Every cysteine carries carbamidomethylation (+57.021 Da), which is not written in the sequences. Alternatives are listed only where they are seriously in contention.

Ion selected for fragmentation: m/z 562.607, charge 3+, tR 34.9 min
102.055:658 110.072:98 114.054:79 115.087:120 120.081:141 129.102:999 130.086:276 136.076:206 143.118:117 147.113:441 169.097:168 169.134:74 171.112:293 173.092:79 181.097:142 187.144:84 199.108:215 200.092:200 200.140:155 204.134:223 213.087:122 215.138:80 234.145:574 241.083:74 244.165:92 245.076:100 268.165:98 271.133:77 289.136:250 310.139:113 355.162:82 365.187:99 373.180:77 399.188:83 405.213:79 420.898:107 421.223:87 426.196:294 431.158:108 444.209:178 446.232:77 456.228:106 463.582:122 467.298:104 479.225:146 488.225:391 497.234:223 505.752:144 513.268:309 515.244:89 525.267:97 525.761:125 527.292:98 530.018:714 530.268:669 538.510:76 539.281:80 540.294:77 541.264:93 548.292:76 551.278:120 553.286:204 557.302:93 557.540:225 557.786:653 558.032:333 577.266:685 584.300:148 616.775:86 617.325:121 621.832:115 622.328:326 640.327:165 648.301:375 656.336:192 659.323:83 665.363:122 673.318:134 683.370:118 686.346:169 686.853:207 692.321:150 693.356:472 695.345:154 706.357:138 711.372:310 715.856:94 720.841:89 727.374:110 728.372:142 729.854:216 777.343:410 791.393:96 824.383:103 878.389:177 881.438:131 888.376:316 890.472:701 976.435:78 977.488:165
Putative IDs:
  EDKAPVAPTEAPDM[Oxidation]AK - 0.99
Elemental formula: C71H116N18O27S
Calculated monoisotopic mass: 1684.7978 Da
Protein match: Protein unc-13 homolog A (UNC13A, Q9UPW8)
Taxon: Homo sapiens
Measured neutral mass: 1684.799 Da
Order not shown by the fragments: E1-D2, K3-A4, P12-D13, M14-A15
Ion assignments: [(102.055, "a1"), (129.102, "y1-H2O"), (130.086, "y1-NH3"), (147.113, "y1"), (200.140, "y2-H2O"), (245.076, "b2"), (268.165, "internal APV"), (271.133, "b5^2+"), (289.136, "y5^2+"), (355.162, "b3-H2O"), (365.187, "y3"), (399.188, "internal APTE"), (426.196, "b4-H2O"), (431.158, "internal APDM[Oxidation]"), (444.209, "b4"), (446.232, "b9-H2O^2+"), (456.228, "y9-CH4SO^2+"), (479.225, "y9-H2O^2+"), (488.225, "y9^2+"), (513.268, "a5"), (541.264, "b5"), (577.266, "y5"), (584.300, "y6-CH4SO"), (622.328, "b6-H2O"), (640.327, "b6"), (648.301, "y6"), (683.370, "a7"), (693.356, "b7-H2O"), (711.372, "b7"), (777.343, "y7"), (791.393, "b8-NH3"), (878.389, "y8")]

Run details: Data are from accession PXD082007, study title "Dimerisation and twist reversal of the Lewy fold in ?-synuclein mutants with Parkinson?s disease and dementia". The biological material was derived from Homo sapiens. Sample details: material: brain; extract: sarkosyl-insoluble fraction; method: label-free LC-MS/MS, Q Exactive Plus. Peptides were produced with trypsin as the protease. Fragmentation by HCD.